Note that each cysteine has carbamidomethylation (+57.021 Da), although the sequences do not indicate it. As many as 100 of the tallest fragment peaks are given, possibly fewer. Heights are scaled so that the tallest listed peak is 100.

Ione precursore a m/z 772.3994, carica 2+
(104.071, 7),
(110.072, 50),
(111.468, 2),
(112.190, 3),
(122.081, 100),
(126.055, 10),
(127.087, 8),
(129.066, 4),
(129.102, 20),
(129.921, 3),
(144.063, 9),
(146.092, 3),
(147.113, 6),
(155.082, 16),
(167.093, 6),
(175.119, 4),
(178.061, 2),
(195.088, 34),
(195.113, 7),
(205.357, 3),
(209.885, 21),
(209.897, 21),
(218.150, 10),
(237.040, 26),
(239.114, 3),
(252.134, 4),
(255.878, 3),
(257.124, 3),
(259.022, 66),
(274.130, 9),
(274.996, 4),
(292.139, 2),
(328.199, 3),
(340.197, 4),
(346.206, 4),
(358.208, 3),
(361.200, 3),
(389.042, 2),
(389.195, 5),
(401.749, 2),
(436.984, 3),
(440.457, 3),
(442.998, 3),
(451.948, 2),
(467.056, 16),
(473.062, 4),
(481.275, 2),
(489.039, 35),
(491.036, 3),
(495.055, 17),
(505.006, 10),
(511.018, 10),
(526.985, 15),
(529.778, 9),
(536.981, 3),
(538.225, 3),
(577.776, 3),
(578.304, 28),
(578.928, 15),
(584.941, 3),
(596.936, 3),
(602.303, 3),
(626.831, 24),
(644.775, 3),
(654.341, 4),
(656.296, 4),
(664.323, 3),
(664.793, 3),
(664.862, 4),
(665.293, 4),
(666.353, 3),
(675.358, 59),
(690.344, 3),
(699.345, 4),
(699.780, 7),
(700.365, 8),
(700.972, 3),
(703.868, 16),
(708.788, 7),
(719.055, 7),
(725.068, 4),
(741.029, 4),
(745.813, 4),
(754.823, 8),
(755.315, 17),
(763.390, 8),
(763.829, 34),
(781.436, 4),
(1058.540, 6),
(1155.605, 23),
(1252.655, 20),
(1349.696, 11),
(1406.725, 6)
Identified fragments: y1 +K = 147.11 | y2 +A = 218.15 | y3 +Q = 346.21 | y10 = 1058.54 | y10^2 = 529.78 | y11 +P = 1155.61 | y11^2 = 578.30 | y12 +P = 1252.66 | y12^2 = 626.83 | y13 +P = 1349.70 | y13^2 = 675.36 | y14 +G = 1406.73 | y14^2 = 703.87 | b2 +HG = 195.09 | b3 +P = 292.14 | b4 +P = 389.20 | b7 +PPA = 654.34 | b14^2 = 699.35 | y1-H2O = 129.10 | y3-H2O = 328.20 | y13-H2O^2 = 666.35 | b3-H2O = 274.13 | b14-H2O^2 = 690.34 | a2 = 167.09 | a4 = 361.20 | p-H2O^2 = 763.39 | internal-GPP = 252.13 | internal-PPAKS = 481.28 | Imm-H = 110.07
Interpretation: HGPPPPAKSEAEQAK [0.99]
Chemical formula: C67H106N20O22
Calculated monoisotopic mass: 1542.7791 Da
Precursor mass error: +3.4 ppm
Share of listed intensity explained: 38%
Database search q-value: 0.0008
Neutral mass: 1542.784 Da

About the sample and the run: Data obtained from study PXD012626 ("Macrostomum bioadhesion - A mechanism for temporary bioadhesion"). Origin (species): Macrostomum lignano. Recorded for this sample: strain: DV1. Protease used: trypsin. Instrument = Q Exactive; fragmentation = HCD.